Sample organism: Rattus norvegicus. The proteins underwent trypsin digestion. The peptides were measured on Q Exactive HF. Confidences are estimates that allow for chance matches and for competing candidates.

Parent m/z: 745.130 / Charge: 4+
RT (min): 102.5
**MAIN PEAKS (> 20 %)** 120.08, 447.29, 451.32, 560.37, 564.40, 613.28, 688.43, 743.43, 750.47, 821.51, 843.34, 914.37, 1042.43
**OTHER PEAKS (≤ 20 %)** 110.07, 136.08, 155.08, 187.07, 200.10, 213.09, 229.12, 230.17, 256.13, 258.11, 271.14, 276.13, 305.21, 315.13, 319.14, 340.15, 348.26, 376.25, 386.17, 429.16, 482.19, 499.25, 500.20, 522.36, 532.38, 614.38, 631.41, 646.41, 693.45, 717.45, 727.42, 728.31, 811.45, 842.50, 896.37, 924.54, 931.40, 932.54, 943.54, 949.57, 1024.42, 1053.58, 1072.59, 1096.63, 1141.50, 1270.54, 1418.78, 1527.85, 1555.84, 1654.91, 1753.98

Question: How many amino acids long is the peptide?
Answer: 25 residues.

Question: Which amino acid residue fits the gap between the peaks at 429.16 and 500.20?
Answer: The two peaks differ by 71.04; this matches alanine (A), residue mass 71.04.

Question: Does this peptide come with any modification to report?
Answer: Yes, report a TMTpro tag on K25.

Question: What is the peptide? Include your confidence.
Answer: DPDTAIDDAQVELDAQALFQAGELK[TMTpro] (confident, 99%)

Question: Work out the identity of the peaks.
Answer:
| m/z | ion |
|---|---|
| 120.08 | F immonium |
| 187.07 | int DA |
| 200.10 | int AQ |
| 213.09 | b2 |
| 229.12 | int ID |
| 258.11 | int AGE |
| 271.14 | int AQA |
| 276.13 | int FQ |
| 305.21 | whole tag |
| 315.13 | int DAQ |
| 386.17 | int DAQA |
| 429.16 | b4 |
| 451.32 | y1 |
| 482.19 | b5-H2O |
| 500.20 | b5 |
| 564.40 | y2 |
| 613.28 | b6 |
| 693.45 | y3 |
| 728.31 | b7 |
| 750.47 | y4 |
| 821.51 | y5 |
| 843.34 | b8 |
| 896.37 | b9-H2O |
| 914.37 | b9 |
| 932.54 | y6-NH3 |
| 949.57 | y6 |
| 1024.42 | b10-H2O |
| 1042.43 | b10 |
| 1096.63 | y7 |
| 1141.50 | b11 |
| 1270.54 | b12 |

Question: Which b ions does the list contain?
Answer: b2, b4, b5, b6, b7, b8, b9, b10, b11 and b12.

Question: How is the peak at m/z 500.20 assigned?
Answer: The peak at m/z 500.20 comes from b5, that is, the first 5 residues (DPDTA), charge 1+.